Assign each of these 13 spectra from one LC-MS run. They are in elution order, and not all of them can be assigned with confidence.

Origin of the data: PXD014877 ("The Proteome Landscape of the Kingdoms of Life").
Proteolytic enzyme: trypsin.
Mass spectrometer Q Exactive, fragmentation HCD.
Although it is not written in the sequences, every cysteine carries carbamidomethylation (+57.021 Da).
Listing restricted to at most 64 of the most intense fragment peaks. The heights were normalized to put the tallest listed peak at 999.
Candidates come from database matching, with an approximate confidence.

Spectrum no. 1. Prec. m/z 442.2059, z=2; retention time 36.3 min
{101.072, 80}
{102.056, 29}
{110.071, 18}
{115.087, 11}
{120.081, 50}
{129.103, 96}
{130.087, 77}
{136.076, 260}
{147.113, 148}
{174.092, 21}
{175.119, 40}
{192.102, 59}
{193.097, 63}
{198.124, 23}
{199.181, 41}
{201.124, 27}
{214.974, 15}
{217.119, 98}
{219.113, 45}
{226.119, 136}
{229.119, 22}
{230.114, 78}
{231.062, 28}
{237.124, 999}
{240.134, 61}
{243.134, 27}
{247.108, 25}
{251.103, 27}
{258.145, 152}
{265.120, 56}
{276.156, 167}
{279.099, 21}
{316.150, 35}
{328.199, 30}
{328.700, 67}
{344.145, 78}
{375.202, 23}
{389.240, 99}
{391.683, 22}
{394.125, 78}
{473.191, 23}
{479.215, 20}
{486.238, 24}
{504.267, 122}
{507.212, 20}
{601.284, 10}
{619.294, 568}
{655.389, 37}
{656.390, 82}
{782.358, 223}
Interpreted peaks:
ion	m/z
y1 +K	147.11
y2 +E	276.16
y3 +I	389.24
y4 +D	504.27
y5 +D	619.29
y6 +Y	782.36
y6++	391.68
b2 +TY	265.12
y1-H2O	129.10
y1-NH3	130.09
y2-H2O	258.15
y5-H2O	601.28
b2-H2O	247.11
a2	237.12
int(DI-CO)	201.12
int(DI)	229.12
int(DD)	231.06
int(IE)	243.13
int(YD-CO)	251.10
int(YD)	279.10
int(DDI)	344.15
int(YDD)	394.13
int(DDIE)	473.19
int(YDDI)	507.21
imm(E)	102.06
imm(Y)	136.08
Shortlist:
* TYDDIEK (prob. 95%)
Theoretical neutral mass: 882.3971 Da
Error: +0.2 ppm
Source protein: Mitochondrial ribosomal protein S22 (MRPS22, A0A8V1A408)
Organism: Gallus gallus

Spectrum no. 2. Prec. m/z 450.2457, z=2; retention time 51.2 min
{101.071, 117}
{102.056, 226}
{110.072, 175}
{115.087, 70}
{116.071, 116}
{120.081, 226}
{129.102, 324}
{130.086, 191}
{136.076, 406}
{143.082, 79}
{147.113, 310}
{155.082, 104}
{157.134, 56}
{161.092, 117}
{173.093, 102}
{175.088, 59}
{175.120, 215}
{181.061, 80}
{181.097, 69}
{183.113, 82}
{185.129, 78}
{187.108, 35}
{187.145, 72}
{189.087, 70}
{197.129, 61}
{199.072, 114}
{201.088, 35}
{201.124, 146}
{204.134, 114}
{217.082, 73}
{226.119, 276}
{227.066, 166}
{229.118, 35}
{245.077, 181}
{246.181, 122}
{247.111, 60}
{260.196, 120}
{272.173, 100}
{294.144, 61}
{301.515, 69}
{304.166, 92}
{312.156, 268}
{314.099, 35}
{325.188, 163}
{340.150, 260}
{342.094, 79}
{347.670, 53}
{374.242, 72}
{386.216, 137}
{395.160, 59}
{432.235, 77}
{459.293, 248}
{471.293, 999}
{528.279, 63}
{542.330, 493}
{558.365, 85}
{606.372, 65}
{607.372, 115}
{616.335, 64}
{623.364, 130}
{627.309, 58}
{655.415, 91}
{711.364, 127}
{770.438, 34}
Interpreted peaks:
ion	m/z
y1 +K	147.11
y2 +L	260.20
y3 +N	374.24
y4 +P	471.29
y5 +A	542.33
y7 +VE	770.44
b2 +EV	229.12
y1-H2O	129.10
y1-NH3	130.09
b3-H2O	340.15
a1	102.06
a2	201.12
int(PNL)	325.19
Shortlist:
* EVEAPNLK (prob. 98%)
Theoretical neutral mass: 898.4760 Da
Error: +0.9 ppm

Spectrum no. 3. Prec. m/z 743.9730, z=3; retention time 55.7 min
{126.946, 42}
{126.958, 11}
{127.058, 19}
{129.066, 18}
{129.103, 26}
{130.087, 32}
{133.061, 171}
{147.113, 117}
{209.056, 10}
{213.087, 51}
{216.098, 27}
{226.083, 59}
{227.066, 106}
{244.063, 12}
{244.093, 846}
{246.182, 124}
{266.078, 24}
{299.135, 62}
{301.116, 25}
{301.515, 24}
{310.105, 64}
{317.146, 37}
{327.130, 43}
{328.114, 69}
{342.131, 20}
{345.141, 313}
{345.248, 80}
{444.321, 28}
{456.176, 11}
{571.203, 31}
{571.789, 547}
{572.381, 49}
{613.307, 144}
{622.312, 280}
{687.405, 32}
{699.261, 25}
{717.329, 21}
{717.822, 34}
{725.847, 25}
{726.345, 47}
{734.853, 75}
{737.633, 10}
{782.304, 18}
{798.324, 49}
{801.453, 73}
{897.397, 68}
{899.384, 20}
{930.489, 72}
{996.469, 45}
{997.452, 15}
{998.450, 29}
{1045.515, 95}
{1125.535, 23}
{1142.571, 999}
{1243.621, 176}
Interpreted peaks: no assignments
Shortlist: no reliable match
Several fragments fit a peptide of similar m/z: DQTPDENDQVVVK, charge 2, m/z 743.85; its peaks: y1 147.11, b2 244.09, y2 246.18, b3 345.14, y3 345.25, y4 444.32, y5 572.38, y6 687.41, y8 930.49, y9 1045.52, y10 1142.57, y11 1243.62

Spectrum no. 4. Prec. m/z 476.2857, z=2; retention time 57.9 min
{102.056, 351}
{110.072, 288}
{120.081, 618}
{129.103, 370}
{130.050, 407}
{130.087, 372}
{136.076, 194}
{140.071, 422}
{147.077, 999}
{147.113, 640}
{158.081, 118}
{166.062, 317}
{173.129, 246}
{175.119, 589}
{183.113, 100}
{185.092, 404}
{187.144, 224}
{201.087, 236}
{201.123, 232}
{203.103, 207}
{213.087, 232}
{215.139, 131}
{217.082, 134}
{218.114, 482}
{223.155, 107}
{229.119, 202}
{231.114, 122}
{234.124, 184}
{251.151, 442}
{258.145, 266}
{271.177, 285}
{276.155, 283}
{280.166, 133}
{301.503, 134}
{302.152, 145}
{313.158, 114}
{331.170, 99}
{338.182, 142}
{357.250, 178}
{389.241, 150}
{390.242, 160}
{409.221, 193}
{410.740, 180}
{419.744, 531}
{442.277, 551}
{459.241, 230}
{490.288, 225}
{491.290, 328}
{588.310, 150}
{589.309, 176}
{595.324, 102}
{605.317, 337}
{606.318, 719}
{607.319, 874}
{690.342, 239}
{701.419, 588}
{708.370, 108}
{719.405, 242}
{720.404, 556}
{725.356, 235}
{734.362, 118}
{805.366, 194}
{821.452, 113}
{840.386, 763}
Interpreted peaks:
ion	m/z
y1 +K	147.11
y3 +PL	357.25
y7	701.42
y8++ +H	419.74
b2 +IH	251.15
b3 +S	338.18
b6 +IGS	595.32
y1-H2O	129.10
y1-NH3	130.09
y8-NH3	821.45
y8-H2O++	410.74
a2	223.16
imm(H)	110.07
Shortlist:
* IHSIGSPLK (prob. 80%)
* anything else (prob. 20%)

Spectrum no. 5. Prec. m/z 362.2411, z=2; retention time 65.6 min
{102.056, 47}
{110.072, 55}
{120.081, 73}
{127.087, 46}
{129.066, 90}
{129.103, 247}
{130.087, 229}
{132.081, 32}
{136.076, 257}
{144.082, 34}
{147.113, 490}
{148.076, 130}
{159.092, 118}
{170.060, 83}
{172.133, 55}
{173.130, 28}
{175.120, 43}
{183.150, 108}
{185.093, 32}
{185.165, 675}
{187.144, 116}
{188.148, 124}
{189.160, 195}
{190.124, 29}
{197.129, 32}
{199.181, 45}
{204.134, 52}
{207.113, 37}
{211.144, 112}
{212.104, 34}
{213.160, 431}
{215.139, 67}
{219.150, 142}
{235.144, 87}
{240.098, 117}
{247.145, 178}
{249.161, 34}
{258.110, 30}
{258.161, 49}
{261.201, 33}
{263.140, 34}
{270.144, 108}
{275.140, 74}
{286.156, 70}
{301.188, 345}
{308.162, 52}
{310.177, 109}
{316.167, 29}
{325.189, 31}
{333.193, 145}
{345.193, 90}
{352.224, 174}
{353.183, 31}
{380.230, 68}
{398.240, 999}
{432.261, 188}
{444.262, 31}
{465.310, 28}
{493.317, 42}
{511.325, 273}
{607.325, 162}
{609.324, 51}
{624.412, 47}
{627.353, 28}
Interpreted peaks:
ion	m/z
y1 +K	147.11
y2 +G	204.13
y3 +P	301.19
y4 +P	398.24
y5 +L	511.33
y6 +L	624.41
b2 +VL	213.16
y1-H2O	129.10
y1-NH3	130.09
y4-H2O	380.23
a2	185.17
int(LP-CO)	183.15
int(LP)	211.14
Shortlist:
* VLLPPGK (prob. 85%)
* VILPPGK (prob. 15%)
Theoretical neutral mass: 722.4691 Da
Error: -2.0 ppm

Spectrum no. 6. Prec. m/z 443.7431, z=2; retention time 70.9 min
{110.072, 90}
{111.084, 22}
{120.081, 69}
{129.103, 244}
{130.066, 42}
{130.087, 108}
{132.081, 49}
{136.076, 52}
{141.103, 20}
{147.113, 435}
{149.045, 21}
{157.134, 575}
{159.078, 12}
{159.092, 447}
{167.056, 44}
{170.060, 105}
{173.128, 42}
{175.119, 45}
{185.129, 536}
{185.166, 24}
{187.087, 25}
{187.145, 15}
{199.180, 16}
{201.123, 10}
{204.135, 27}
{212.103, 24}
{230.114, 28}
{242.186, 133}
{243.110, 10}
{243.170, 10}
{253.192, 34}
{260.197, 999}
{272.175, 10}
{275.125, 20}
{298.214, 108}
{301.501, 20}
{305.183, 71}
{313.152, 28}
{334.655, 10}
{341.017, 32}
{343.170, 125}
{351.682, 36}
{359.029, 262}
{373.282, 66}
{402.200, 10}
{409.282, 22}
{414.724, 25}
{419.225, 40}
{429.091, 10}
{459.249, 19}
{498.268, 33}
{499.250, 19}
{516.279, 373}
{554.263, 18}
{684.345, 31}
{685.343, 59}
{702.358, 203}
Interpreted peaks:
ion	m/z
y1 +K	147.11
y2 +G	204.14
y3 +T	305.18
y4 +N	419.23
y5 +P	516.28
y6 +W	702.36
y6++	351.68
b2 +AI	185.13
y1-H2O	129.10
y1-NH3	130.09
y4-NH3	402.20
y5-H2O	498.27
y5-NH3	499.25
y6-H2O	684.35
y6-NH3++	343.17
a2	157.13
int(TG)	159.08
int(PN)	212.10
int(PNT)	313.15
imm(W)	159.09
Shortlist:
* AIWPNTGK (prob. 95%)
Theoretical neutral mass: 885.4709 Da
Error: +0.9 ppm
Source protein: RAD50-interacting protein 1 (RINT1, A0A8V0Y5Z6)
Organism: Gallus gallus

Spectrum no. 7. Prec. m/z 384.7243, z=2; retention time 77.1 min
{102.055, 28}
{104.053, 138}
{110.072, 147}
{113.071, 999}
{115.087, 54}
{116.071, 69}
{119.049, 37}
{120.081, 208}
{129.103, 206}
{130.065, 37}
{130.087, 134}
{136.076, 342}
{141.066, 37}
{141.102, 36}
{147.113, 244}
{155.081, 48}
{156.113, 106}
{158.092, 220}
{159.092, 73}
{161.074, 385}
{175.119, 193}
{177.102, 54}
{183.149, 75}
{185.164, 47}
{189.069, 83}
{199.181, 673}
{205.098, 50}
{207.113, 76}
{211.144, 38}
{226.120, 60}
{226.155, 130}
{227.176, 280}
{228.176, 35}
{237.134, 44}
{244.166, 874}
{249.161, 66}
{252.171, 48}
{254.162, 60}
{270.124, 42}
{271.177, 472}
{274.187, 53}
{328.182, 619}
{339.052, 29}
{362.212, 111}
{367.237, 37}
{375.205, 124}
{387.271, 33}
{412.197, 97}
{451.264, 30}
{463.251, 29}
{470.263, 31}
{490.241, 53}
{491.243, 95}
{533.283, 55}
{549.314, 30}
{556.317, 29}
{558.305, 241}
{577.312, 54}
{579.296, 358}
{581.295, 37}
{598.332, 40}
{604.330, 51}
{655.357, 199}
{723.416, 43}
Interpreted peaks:
ion	m/z
y1 +K	147.11
y2 +P	244.17
y5 +GAW	558.31
y6 +P	655.36
y6++	328.18
b2 +LP	211.14
y1-H2O	129.10
y1-NH3	130.09
y2-H2O	226.16
b6-H2O	604.33
a2	183.15
int(PGA)	226.12
int(PGAW)	412.20
imm(W)	159.09
Shortlist:
* LPGAWPK (prob. 45%)
* anything else (prob. 55%)

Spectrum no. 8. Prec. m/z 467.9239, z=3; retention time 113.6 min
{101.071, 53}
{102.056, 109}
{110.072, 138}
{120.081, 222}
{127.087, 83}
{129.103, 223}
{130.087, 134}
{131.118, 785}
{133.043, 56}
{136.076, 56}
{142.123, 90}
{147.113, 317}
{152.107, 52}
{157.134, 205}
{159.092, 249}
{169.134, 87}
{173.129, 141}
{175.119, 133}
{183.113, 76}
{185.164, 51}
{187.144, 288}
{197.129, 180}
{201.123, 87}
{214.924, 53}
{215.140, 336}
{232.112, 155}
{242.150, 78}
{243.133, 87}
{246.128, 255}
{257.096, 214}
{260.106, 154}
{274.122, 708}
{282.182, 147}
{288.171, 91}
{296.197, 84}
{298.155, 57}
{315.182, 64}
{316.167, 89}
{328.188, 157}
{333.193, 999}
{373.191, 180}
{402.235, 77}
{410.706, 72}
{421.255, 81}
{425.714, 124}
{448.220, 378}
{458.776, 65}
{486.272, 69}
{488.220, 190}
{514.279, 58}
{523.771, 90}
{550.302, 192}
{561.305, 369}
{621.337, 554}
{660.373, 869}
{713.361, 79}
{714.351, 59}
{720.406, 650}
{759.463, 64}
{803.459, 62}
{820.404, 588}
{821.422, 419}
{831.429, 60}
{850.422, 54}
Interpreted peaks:
ion	m/z
y1 +K	147.11
y5	550.30
y6 +Y	713.36
y7 +H	850.42
y7++	425.71
y9++ +PV	523.77
b2 +IE	243.13
y1-H2O	129.10
y1-NH3	130.09
a2	215.14
imm(Q)	101.07
imm(E)	102.06
imm(H)	110.07
imm(F)	120.08
imm(Y)	136.08
Shortlist:
* IEIPVHYAGQFK (prob. 80%)
* anything else (prob. 20%)

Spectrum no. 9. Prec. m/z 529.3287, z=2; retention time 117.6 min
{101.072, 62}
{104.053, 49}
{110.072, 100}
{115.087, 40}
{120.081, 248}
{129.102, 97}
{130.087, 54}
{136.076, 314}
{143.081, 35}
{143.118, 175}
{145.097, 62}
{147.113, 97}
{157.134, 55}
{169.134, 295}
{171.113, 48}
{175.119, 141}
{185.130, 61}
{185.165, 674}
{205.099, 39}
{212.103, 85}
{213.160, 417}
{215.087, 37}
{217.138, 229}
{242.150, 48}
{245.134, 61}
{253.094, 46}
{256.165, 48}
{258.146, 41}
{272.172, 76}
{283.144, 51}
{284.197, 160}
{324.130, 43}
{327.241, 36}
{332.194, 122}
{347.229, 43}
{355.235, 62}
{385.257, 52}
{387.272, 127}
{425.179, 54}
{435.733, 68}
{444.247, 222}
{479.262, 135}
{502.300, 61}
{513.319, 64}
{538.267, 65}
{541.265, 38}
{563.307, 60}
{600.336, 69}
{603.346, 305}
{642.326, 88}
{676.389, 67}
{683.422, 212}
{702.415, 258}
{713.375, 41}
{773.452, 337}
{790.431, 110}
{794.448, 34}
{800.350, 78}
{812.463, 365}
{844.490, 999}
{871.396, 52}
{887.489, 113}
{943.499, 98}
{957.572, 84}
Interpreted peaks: no assignments
Shortlist: no confident match
Several fragments fit a peptide of similar m/z: TADHLFDAAYFGQK, charge 3, m/z 528.59; its peaks: y1 147.11, y3 332.19, b4 425.18, y4 479.26, y5 642.33, b8 871.40

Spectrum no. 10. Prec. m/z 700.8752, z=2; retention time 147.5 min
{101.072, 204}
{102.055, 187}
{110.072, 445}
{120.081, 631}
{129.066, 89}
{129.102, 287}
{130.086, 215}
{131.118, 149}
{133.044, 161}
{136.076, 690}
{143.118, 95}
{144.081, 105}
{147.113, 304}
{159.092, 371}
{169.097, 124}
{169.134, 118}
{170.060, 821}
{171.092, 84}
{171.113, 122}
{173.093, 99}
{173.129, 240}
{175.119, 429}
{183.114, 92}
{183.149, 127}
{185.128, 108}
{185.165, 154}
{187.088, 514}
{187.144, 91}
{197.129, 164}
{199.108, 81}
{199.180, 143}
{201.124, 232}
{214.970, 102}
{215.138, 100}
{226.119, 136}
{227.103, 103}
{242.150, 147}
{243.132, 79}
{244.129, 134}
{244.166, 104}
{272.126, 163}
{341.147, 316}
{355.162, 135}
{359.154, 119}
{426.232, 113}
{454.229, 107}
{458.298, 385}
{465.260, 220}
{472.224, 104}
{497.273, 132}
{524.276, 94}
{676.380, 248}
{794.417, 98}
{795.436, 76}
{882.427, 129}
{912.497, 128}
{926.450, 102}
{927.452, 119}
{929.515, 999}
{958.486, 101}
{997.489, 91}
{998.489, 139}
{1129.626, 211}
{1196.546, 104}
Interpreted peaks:
ion	m/z
y1 +K	147.11
y4 +PLT	458.30
y8	929.52
y8++	465.26
y10 +SL	1129.63
b3 +DGV	272.13
b4 +S	359.15
y1-H2O	129.10
y1-NH3	130.09
y8-NH3	912.50
b4-H2O	341.15
b5-H2O	454.23
a3	244.13
int(LPTC)	472.22
imm(C(cam))	133.04
Shortlist:
* DGVSLPTCLPLTK (prob. 80%)
* anything else (prob. 20%)

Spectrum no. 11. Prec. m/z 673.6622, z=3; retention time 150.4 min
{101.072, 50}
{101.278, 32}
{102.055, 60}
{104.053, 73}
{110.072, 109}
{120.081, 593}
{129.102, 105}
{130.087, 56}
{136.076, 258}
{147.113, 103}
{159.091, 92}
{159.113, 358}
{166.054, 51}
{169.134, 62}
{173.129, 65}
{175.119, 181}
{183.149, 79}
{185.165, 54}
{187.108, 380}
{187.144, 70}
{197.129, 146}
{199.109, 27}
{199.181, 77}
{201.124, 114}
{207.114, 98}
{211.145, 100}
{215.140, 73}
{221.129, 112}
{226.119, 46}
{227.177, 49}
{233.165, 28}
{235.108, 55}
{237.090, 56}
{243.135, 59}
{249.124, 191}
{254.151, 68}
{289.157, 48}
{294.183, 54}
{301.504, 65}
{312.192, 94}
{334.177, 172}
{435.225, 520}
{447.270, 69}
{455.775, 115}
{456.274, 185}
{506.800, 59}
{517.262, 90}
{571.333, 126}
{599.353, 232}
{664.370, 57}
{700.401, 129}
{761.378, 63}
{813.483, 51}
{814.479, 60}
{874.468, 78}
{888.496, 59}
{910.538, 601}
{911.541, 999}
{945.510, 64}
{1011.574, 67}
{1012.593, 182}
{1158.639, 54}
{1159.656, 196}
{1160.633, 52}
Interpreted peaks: no assignments
Shortlist: none found

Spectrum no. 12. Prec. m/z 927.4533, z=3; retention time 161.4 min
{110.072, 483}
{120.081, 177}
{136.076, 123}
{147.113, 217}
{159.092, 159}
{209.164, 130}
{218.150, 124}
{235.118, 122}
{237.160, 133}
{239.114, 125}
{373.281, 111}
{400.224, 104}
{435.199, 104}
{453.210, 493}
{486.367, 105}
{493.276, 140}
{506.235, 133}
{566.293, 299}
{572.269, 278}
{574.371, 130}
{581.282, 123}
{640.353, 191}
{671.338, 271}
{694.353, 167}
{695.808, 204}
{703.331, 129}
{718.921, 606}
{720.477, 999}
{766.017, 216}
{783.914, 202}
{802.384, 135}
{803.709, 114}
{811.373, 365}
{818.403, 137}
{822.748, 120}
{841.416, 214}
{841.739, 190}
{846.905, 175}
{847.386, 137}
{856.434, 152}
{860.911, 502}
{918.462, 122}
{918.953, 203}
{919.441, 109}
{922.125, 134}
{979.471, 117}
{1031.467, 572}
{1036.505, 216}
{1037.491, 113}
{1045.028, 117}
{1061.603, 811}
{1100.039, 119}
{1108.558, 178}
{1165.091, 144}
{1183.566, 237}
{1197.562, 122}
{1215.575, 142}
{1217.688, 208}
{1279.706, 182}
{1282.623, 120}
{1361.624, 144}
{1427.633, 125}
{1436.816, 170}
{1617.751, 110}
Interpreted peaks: no assignments
Shortlist: none found
Several fragments fit a peptide of similar m/z: DVTHIQFTSWPDHGVPEDPHLLLK, charge 3, m/z 927.80; its peaks: y1 147.11, y3 373.28, b4 453.21, y4 486.37, b5 566.29, b6 694.35, y6 720.48, b7 841.42, y9 1061.60, b10 1215.58, y11 1217.69

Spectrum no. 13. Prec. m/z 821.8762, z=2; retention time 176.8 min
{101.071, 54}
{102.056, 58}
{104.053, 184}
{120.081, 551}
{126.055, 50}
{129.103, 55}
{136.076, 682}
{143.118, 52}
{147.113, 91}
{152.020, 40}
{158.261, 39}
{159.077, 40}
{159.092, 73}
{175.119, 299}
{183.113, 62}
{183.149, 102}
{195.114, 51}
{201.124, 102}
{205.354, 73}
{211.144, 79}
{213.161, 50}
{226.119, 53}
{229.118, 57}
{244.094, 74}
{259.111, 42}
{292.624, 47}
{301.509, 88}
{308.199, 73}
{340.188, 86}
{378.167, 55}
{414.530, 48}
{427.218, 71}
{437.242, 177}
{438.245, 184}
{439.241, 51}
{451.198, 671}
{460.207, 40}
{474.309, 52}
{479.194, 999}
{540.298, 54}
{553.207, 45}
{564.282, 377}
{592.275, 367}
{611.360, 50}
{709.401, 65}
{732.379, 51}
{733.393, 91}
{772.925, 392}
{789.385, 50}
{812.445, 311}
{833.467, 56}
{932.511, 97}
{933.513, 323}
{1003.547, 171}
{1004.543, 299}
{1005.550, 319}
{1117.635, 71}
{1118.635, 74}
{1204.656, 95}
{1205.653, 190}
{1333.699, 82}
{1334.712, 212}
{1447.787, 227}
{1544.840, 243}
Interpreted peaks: no assignments
Shortlist: unassigned